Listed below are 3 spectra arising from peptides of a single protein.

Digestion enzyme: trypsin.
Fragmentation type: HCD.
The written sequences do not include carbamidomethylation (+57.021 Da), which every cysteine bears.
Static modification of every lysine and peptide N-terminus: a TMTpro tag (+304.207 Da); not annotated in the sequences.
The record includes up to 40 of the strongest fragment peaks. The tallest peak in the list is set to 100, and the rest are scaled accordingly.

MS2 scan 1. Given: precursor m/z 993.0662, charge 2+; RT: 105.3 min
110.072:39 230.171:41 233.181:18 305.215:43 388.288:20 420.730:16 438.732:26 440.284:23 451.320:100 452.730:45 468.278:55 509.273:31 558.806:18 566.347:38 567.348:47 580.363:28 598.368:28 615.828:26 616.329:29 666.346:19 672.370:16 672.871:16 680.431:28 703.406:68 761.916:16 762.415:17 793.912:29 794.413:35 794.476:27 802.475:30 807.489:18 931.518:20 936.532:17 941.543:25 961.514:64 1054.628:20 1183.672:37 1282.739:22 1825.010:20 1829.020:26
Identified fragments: 451.32 (y1), 566.35 (y2), 703.41 (y3), 802.48 (y4), 931.52 (y5), 468.28 (b1), 567.35 (b2), 680.43 (b3), 794.48 (b4), 941.54 (b5), 1054.63 (b6), 1183.67 (b7), 1282.74 (b8), 440.28 (a1), 110.07 (Imm-H), 305.22 (intact tag)
Peptide call: YVLNFLEVHDK, 0.90

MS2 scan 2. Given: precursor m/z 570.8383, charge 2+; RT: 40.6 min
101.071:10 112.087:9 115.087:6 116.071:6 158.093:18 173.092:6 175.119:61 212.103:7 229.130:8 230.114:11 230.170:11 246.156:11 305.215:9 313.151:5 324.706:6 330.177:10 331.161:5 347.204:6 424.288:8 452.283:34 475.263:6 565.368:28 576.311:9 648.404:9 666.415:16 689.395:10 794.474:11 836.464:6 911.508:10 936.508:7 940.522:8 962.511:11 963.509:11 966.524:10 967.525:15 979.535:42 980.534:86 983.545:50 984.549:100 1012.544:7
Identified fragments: 175.12 (y1), 246.16 (y2), 347.20 (y3), 475.26 (y4), 576.31 (y5), 689.40 (y6), 452.28 (b1), 565.37 (b2), 666.42 (b3), 794.47 (b4), 158.09 (y1-NH3), 229.13 (y2-NH3), 330.18 (y3-NH3), 648.40 (b3-H2O), 424.29 (a1), 313.15 (TQT-H2O internal), 331.16 (TQT internal), 101.07 (Imm-Q), 112.09 (Imm-R-NH3), 305.22 (intact tag)
Peptide call: FITQTAR, 0.99

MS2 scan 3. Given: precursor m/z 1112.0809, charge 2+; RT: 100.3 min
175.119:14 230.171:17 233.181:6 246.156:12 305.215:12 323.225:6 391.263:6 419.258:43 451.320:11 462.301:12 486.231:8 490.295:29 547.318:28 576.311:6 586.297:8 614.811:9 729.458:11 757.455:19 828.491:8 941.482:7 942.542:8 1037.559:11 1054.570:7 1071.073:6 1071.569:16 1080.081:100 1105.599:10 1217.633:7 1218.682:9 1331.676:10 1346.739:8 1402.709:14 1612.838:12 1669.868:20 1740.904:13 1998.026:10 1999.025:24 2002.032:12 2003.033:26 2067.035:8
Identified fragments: 175.12 (y1), 246.16 (y2), 419.26 (b1), 490.30 (b2), 547.32 (b3), 757.46 (b5), 828.49 (b6), 942.54 (b7), 1105.60 (b8), 1218.68 (b9), 1346.74 (b10), 486.23 (y4-NH3), 586.30 (y5-CH4SO), 941.48 (y8-CH4SO), 1054.57 (y9-CH4SO), 1217.63 (y10-CH4SO), 1331.68 (y11-CH4SO), 1402.71 (y12-CH4SO), 1612.84 (y14-CH4SO), 1669.87 (y15-CH4SO), 1740.90 (y16-CH4SO), 391.26 (a1), 462.30 (a2), 729.46 (a5), 1080.08 (p-CH4SO++), 305.22 (intact tag)
Peptide call: NAGPIANYLQQVM[Oxidation]QEAR, 0.99

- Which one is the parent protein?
  Schlafen family member 5 (SLFN5, Q08AF3, Homo sapiens).

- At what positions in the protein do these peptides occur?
  YVLNFLEVHDK (276-286), FITQTAR (667-673), NAGPIANYLQQVMQEAR (714-730).

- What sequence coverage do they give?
  They account for 35 of the protein's 891 residues (4%).